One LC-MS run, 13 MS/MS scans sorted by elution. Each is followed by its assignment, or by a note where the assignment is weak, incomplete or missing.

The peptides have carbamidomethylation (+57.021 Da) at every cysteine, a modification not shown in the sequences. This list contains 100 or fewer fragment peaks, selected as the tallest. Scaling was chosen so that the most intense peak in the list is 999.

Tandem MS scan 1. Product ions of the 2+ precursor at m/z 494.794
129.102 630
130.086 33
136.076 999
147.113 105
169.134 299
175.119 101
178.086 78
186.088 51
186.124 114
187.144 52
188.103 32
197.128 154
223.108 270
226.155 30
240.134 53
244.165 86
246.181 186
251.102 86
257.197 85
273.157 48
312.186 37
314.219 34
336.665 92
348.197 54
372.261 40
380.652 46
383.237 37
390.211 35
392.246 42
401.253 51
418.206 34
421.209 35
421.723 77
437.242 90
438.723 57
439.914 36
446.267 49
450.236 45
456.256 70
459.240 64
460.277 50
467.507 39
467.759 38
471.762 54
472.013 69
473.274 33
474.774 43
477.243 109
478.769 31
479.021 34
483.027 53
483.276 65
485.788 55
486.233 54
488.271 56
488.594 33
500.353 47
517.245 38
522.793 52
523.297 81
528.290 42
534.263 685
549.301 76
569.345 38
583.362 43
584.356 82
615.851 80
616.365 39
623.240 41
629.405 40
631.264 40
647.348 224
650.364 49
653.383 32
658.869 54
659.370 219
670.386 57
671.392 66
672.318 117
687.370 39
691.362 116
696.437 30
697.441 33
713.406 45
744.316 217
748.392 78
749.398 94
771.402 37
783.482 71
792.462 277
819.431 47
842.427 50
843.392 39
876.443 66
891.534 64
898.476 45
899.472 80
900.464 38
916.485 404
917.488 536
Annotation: 147.113 [y1 +K], 244.165 [y2 +P], 372.261 [y3 +K], 500.353 [y4 +K], 629.405 [y5 +E], 792.462 [y6 +Y], 891.534 [y7 +V], 446.267 [y7++], 197.128 [b2 +PV], 129.102 [y1-H2O], 130.086 [y1-NH3], 226.155 [y2-H2O], 169.134 [a2], 485.788 [p-H2O++], 421.209 [int(YEK)], 549.301 [int(YEKK)], 136.076 [immonium Y]
Best match: PVYEKKPK - fairly confident
Molecular formula: C47H77N11O12
Intensity explained: 30%
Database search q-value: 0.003

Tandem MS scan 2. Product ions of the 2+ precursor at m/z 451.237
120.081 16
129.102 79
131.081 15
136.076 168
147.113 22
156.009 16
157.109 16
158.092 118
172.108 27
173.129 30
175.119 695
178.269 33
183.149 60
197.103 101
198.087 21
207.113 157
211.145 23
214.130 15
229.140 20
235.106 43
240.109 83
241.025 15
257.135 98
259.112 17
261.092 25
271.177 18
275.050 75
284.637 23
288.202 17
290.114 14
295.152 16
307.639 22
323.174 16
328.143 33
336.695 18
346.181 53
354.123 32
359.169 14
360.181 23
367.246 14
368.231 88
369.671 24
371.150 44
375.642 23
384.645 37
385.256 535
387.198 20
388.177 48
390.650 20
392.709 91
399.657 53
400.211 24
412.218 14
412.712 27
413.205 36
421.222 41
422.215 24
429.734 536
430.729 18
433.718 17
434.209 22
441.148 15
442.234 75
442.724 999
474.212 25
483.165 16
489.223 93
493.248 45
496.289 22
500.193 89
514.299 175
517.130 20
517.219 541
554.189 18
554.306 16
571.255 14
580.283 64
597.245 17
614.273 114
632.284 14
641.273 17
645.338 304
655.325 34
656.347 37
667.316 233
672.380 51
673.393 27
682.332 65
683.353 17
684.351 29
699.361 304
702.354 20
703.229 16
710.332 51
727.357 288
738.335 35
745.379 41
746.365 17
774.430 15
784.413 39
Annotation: 175.119 [y1 +R], 288.202 [y2 +I], 385.256 [y3 +P], 514.299 [y4 +E], 645.338 [y5 +M], 323.174 [y5++], 257.135 [b2 +[Carbamyl]-GR], 388.177 [b3 +M], 517.219 [b4 +E], 259.112 [b4++], 614.273 [b5 +P], 307.639 [b5++], 727.357 [b6 +I], 157.109 [y1-H2O], 158.092 [y1-NH3], 271.177 [y2-NH3], 367.246 [y3-H2O], 368.231 [y3-NH3], 496.289 [y4-H2O], 784.413 [y6-NH3], 392.709 [y6-NH3++], 240.109 [b2-NH3], 371.150 [b3-NH3], 500.193 [b4-NH3], 597.245 [b5-NH3], 710.332 [b6-NH3], 229.140 [a2], 360.181 [a3], 489.223 [a4], 699.361 [a6], 442.234 [p-H2O++], 442.724 [p-NH3++], 183.149 [int(PI-CO)], 211.145 [int(PI)], 261.092 [int(ME)]
Best match: [Carbamyl]-GRMEPIR - fairly confident
Molecular formula: C36H64N14O11S
Intensity explained: 64%
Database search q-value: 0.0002

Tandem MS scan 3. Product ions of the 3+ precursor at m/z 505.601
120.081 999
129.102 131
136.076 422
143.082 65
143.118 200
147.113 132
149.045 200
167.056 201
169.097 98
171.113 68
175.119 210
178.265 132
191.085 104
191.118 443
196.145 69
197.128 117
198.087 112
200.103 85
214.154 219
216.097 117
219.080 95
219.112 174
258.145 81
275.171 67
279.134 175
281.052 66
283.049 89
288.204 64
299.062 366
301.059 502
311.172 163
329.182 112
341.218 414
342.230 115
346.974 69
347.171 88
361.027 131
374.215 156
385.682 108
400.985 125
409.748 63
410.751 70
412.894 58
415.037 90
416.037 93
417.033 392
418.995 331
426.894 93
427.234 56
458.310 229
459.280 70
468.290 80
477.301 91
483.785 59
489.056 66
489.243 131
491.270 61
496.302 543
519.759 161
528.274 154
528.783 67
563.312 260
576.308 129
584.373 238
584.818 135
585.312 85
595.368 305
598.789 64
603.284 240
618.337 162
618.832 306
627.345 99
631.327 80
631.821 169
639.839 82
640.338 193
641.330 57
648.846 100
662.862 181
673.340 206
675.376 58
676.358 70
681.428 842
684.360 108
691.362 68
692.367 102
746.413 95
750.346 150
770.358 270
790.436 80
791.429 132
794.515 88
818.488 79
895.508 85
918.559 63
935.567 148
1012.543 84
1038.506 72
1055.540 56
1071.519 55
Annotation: 175.119 [y1 +R], 288.204 [y2 +L], 458.310 [y4 +GI], 595.368 [y5 +H], 895.508 [y7 +EK[Carbamyl]], 1055.540 [y8 +C], 528.274 [y8++], 584.818 [y9++ +L], 648.846 [y10++ +Q], 684.360 [y11++ +A], 219.112 [b2 +FA], 347.171 [b3 +Q], 1038.506 [y8-NH3], 519.759 [y8-NH3++], 576.308 [y9-NH3++], 639.839 [y10-H2O++], 640.338 [y10-NH3++], 191.118 [a2], 120.081 [immonium F]
Best match: FAQLCEK[Carbamyl]HGILR - fairly confident
Molecular formula: C66H107N21O18S
Intensity explained: 24%
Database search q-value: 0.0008

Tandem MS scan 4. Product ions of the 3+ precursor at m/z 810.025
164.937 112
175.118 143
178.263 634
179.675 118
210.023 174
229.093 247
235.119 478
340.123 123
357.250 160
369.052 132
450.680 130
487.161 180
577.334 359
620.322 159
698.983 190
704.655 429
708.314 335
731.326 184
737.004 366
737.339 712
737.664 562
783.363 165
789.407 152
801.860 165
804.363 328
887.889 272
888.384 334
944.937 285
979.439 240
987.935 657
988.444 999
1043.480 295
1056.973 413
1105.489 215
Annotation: nothing assigned
Best match: unassigned

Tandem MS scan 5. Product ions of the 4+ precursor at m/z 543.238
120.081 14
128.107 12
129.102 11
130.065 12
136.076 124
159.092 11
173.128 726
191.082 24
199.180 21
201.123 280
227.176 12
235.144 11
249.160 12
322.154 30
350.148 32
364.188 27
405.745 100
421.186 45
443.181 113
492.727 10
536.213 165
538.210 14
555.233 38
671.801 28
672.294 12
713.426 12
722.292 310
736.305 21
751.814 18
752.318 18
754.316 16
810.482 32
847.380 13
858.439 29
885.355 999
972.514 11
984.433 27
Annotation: 847.380 [y6], 984.433 [y7 +H], 492.727 [y7++], 671.801 [y11++], 751.814 [y12++ +C], 555.233 [b5], 885.355 [b8 +ICG], 443.181 [b8++], 322.154 [int(YW-CO)], 350.148 [int(YW)], 136.076 [immonium Y], 159.092 [immonium W], 752.318 [y12++ isotope]
Best match: [Carbamyl]-MHSVGICGSDVHYWEHGR - doubtful

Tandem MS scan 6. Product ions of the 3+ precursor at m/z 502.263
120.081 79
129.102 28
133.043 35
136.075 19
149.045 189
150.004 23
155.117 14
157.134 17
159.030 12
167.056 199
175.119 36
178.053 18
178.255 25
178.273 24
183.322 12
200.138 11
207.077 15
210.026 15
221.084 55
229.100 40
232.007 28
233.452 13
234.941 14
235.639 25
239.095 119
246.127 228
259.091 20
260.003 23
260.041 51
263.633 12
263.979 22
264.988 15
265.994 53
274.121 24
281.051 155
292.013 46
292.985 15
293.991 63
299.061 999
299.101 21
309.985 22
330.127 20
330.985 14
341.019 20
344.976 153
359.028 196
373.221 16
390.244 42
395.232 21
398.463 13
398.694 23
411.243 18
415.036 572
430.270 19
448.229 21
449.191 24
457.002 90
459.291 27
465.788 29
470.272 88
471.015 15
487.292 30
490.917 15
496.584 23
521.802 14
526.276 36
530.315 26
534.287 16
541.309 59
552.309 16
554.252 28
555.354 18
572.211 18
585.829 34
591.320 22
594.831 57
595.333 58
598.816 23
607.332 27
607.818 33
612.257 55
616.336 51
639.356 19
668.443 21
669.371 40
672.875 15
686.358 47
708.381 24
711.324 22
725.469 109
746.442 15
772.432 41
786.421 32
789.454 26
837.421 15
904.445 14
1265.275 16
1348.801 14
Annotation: 175.119 [y1 +R], 390.244 [y3 +SK], 789.454 [y6 +DK[Carbamyl]L], 395.232 [y6++], 487.292 [y8++ +AI], 616.336 [y10++ +EE], 672.875 [y11++ +I], 274.121 [b2 +CI], 373.221 [y3-NH3], 772.432 [y6-NH3], 607.332 [y10-H2O++], 607.818 [y10-NH3++], 133.043 [a1], 246.127 [a2], 496.584 [p-NH3+++]
Best match: CIEEAIDK[Carbamyl]LSKR - doubtful

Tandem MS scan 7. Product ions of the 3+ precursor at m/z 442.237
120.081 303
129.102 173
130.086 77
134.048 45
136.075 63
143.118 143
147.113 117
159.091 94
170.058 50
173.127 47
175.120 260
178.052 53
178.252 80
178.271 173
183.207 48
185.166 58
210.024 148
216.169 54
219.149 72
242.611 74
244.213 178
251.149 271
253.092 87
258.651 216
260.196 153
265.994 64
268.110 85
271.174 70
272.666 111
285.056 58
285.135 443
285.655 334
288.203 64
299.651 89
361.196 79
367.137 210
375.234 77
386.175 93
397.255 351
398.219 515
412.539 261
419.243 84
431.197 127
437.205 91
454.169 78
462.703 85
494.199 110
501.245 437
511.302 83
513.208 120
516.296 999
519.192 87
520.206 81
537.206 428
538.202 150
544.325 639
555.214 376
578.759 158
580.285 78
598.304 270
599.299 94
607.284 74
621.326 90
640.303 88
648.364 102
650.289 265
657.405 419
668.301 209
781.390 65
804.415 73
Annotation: 147.113 [y1 +K], 260.196 [y2 +L], 397.255 [y3 +H], 544.325 [y4 +F], 272.666 [y4++], 657.405 [y5 +L], 367.137 [b3 +[Carbamyl]-ADH], 454.169 [b4 +S], 555.214 [b5 +T], 668.301 [b6 +L], 781.390 [b7 +L], 129.102 [y1-H2O], 130.086 [y1-NH3], 537.206 [b5-H2O], 650.289 [b6-H2O], 640.303 [a6], 398.219 [int(LFH)], 511.302 [int(LLFH)], 120.081 [immonium F]
Best match: [Carbamyl]-ADHSTLLFHLK - fairly confident
Molecular formula: C60H93N17O17
Intensity explained: 39%
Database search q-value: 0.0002

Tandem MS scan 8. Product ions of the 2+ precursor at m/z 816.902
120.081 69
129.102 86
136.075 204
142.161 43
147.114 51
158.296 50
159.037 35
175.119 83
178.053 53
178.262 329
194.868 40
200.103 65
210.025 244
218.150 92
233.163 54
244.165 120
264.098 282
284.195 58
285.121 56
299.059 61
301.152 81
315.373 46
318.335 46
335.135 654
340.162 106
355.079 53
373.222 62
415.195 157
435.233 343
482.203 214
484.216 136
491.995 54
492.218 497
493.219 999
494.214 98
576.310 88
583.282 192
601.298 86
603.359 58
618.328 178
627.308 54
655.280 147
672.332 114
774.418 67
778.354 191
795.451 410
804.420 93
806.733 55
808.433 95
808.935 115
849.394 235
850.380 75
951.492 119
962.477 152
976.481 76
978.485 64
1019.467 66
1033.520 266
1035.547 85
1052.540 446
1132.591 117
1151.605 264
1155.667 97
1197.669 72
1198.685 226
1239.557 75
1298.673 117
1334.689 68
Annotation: 147.114 [y1 +K], 218.150 [y2 +A], 804.420 [y7], 951.492 [y8 +F], 1052.540 [y9 +T], 1151.605 [y10 +V], 576.310 [y10++], 1298.673 [y11 +F], 264.098 [b2 +[Carbamyl]-GY], 335.135 [b3 +A], 482.203 [b4 +F], 129.102 [y1-H2O], 120.081 [immonium F], 136.075 [immonium Y]
Best match: [Carbamyl]-GYAFVTFSNKQEAK - leaning

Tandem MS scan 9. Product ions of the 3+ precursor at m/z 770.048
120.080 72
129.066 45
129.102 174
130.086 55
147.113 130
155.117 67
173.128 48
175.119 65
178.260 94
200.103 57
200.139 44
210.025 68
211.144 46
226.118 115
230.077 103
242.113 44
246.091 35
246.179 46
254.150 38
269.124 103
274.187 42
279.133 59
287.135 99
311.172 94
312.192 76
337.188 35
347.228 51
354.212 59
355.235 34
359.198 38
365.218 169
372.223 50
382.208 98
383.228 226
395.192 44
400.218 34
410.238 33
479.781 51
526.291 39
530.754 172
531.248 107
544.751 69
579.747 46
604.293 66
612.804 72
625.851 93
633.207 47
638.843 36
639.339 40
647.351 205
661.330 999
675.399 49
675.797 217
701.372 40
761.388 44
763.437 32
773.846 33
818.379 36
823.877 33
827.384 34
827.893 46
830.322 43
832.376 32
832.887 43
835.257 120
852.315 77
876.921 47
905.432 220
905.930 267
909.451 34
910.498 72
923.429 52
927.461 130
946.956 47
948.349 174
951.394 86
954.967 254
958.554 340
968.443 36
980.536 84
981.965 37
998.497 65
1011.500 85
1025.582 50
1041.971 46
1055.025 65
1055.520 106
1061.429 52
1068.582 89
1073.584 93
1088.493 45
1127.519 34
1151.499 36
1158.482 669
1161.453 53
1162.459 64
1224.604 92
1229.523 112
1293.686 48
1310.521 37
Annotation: nothing assigned
Best match: none found

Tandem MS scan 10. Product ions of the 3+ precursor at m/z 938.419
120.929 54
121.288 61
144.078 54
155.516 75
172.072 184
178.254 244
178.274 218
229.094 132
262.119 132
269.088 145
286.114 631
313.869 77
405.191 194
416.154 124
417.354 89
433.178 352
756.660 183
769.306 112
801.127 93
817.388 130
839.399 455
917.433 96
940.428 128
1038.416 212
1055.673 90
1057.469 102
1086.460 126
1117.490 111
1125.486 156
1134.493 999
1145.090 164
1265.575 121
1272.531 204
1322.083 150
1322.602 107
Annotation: 769.306 [y6], 1038.416 [y9 +GPD], 1272.531 [y11 +PH], 1057.469 [y20++], 1134.493 [y22++ +PG], 172.072 [b1 +[Carbamyl]-Q], 229.094 [b2 +G], 286.114 [b3 +G], 433.178 [b4 +F], 1125.486 [y22-H2O++], 269.088 [b3-NH3], 416.154 [b4-NH3], 144.078 [a1], 405.191 [a4], 262.119 [int(GGF)]
Best match: [Carbamyl]-QGGFLPGGGSLHSAMTPHGPDADCFEK - tentative

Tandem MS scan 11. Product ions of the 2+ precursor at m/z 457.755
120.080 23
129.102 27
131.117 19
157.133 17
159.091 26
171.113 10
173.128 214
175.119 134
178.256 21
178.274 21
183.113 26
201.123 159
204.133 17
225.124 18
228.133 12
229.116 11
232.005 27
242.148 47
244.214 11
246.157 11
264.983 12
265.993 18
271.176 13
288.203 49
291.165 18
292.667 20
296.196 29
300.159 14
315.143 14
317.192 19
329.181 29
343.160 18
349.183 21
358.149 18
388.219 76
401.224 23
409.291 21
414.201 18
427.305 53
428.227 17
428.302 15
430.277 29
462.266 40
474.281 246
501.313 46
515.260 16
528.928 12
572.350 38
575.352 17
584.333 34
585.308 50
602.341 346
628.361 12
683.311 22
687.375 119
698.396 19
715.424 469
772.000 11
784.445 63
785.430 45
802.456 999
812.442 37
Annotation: 175.119 [y1 +R], 246.157 [y2 +A], 317.192 [y3 +A], 430.277 [y4 +L], 501.313 [y5 +A], 572.350 [y6 +A], 687.375 [y7 +D], 228.133 [b2 +[Carbamyl]-AI], 343.160 [b3 +D], 414.201 [b4 +A]
Best match: [Carbamyl]-AIDAALAAR - tentative

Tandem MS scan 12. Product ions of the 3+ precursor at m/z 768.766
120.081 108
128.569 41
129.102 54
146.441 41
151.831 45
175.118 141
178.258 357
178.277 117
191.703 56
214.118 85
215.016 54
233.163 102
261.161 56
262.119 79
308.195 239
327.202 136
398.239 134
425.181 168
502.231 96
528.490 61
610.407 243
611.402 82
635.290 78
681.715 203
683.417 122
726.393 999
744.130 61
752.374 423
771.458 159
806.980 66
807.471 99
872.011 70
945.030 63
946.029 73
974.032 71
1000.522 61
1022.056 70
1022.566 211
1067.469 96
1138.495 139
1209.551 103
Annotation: 175.118 [y1 +R], 610.407 [y5], 771.458 [y13++], 806.980 [y14++ +A], 945.030 [y16++ +FE], 1022.056 [y18++ +PG], 681.715 [y18+++], 261.161 [b2 +FL], 233.163 [a2], 120.081 [immonium F], 1022.566 [y18++ isotope]
Best match: FLPGFEAPTYKDTLLPKLPR as its M+1 isotope - fairly confident
Molecular formula: C111H171N25O28
Intensity explained: 25%
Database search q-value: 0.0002

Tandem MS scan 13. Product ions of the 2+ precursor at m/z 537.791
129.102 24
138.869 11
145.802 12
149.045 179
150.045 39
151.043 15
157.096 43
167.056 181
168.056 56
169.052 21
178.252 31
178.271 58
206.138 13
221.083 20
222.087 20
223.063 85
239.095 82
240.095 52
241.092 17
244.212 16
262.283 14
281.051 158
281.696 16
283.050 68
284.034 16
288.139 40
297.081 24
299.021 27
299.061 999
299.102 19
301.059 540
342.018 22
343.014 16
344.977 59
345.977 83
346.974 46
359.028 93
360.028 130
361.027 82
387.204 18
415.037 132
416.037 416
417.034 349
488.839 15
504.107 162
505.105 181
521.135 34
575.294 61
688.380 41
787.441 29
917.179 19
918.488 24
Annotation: 575.294 [y5], 688.380 [y6 +L], 787.441 [y7 +V], 918.488 [y8 +M], 157.096 [b1 +[Carbamyl]-I], 288.139 [b2 +M], 387.204 [b3 +V], 129.102 [a1]
Best match: [Carbamyl]-IMVLGANWK - tentative

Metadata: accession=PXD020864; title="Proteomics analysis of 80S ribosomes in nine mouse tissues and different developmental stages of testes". Taxonomy: Mus musculus. The study profiles the protein composition of 80S monosomes purified from nine adult mouse tissues to look for tissue-specific ribosome heterogeneity. It also profiles testes at 1, 2, 3 and 4 weeks after birth to follow ribosome composition during testis development. 80S monosomes isolated; proteins extracted in urea buffer, trypsin digested, desalted on tC18 Sep-Pak; nanoLC (Easy-nLC 1200, PepMap C18 trap and 25 cm analytical column) coupled to Orbitrap Fusion Lumos. Conditions of this sample: material: liver; time: adult; extract: 80S ribosome (monosome) proteins. The protein sample was treated with trypsin for digestion. Peptides were fragmented with HCD and the spectra were recorded on Orbitrap Fusion Lumos.